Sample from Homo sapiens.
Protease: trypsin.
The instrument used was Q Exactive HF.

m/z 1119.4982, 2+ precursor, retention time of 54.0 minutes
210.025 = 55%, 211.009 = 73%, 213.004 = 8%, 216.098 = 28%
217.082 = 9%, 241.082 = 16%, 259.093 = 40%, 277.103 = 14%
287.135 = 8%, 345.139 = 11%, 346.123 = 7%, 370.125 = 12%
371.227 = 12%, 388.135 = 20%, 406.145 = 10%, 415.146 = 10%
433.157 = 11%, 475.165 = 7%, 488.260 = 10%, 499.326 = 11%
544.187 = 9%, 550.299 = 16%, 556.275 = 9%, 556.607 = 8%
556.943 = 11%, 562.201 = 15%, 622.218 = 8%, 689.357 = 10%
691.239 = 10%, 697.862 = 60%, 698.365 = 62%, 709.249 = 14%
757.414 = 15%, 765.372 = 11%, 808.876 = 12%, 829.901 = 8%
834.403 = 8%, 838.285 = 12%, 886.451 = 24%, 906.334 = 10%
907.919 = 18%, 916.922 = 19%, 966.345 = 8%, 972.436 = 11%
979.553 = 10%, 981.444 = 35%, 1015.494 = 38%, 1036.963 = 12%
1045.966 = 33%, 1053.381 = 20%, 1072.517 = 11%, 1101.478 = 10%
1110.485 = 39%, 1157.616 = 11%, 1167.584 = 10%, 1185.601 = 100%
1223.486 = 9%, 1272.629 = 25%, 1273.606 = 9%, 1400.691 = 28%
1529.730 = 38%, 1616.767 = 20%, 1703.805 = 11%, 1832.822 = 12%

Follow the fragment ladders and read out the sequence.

At charge 2+, a precursor m/z of 1119.4982 gives a neutral mass of 2236.982 Da.

y series, C-terminal end first, starting from the mass of water plus a proton (19.018):
y2 277.103: +258.085 = a mass that would fit E + E
y3 406.145: +129.042 = E
y5 622.218: +216.073 = tentatively D + T, or E + S, order unknown
y6 709.249: +87.031 = S
y7 838.285: +129.036 = E
y8 966.345: +128.060 = Q
y9 1053.381: +87.036 = S
y11 1223.486: +170.105 = tentatively A + V, or G + L/I, order unknown
Interval from the last y ion to the full peptide (MH+): 1014.50 = unidentified residues

b fragments, read from the N-terminus, starting with one proton (1.007):
b? 371.227: +370.220 = unidentified residues
b? 499.326: +128.099 = K
b? 757.414: +258.088 = a mass that would fit E + E
b? 886.451: +129.037 = E
b? 1015.494: +129.043 = E
b? 1072.517: +57.023 = G
b? 1185.601: +113.084 = L/I
b? 1272.629: +87.028 = S
b? 1400.691: +128.062 = Q
b? 1529.730: +129.039 = E
b? 1616.767: +87.037 = S
b? 1703.805: +87.038 = S

b 1703.805 plus y 406.145 differs from the neutral mass plus two protons by 129.05 = E

What the steps support is [gap 370.220]K[gap 258.088]EEGLSQESSEE[gap 258.085]; they leave the rest open. Any L could be I.

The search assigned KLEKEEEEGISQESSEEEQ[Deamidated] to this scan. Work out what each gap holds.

KLE weighs 370.222, for the gap of 370.220.
EE weighs 258.085, for the gap of 258.088.
EQ[Deamidated] weighs 258.085, for the gap of 258.085.
Whole peptide: calculated 2236.971 Da, measured 2236.982.

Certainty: 99%
Ions assigned: {"y2": 277.103, "y3": 406.145, "y5": 622.218, "y6": 709.249, "y7": 838.285, "y8": 966.345, "y9": 1053.381, "y11": 1223.486, "b3": 371.227, "b4": 499.326, "b6": 757.414, "b7": 886.451, "b8": 1015.494, "b9": 1072.517, "b10": 1185.601, "b11": 1272.629, "b12": 1400.691, "b13": 1529.730, "b13++": 765.372, "b14": 1616.767, "b14++": 808.876, "b15": 1703.805, "b16": 1832.822, "b16++": 916.922, "b17++": 981.444, "b18++": 1045.966, "y2-H2O": 259.093, "y3-H2O": 388.135, "y6-H2O": 691.239, "b10-H2O": 1167.584, "b16-H2O++": 907.919, "b17-H2O++": 972.436, "b18-H2O++": 1036.963, "precursor-H2O++": 1110.485, "int. SQ": 216.098, "int. ES": 217.082, "int. SQE": 345.139, "int. SEE": 346.123, "int. ESSE": 433.157, "int. SEEE": 475.165}